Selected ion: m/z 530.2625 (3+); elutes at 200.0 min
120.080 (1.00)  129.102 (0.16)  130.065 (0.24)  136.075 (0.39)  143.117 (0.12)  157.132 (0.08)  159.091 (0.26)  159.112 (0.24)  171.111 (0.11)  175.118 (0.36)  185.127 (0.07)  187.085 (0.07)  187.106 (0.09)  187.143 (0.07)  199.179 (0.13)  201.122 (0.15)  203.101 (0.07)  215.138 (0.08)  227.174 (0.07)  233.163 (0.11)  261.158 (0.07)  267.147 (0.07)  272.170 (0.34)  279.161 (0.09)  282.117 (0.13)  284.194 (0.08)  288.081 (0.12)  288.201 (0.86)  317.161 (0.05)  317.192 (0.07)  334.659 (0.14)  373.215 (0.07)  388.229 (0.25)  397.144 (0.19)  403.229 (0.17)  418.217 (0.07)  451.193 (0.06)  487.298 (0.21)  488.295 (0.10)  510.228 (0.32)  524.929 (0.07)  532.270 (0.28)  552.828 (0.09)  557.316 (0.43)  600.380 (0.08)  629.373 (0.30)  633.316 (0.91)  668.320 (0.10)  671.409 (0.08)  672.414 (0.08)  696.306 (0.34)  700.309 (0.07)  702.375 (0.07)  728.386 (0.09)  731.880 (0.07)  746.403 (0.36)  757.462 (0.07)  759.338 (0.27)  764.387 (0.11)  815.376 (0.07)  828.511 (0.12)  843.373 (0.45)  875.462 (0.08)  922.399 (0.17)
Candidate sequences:
1. [Carbamidomethyl]-SHDLWFLTEDIR, probability 50%
2. SH[Carbamidomethyl]DLWFLTEDIR, probability 20%
Precursor neutral mass: 1587.766 Da
Peak assignments for the first candidate: {"imm. F": 120.080, "imm. W": 159.091, "y1+": 175.118, "internal-LT-CO": 187.143, "internal-LT": 215.138, "internal-FL-CO": 233.163, "internal-FL": 261.158, "b2+": 282.117, "y2+": 288.201, "y5++": 317.161, "b3+": 397.144, "y3+": 403.229, "b4+": 510.228, "y4+": 532.270, "y5+": 633.316, "b5+": 696.306, "y6-H2O+": 728.386, "y6+": 746.403, "a6+": 815.376, "b6+": 843.373, "y7-H2O+": 875.462}

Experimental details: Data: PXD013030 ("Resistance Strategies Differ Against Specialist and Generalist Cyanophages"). The sample: organism: Synechococcus; treatment: cyanophage infection. Protease used: trypsin. Acquisition details: instrument Q Exactive, fragmentation HCD.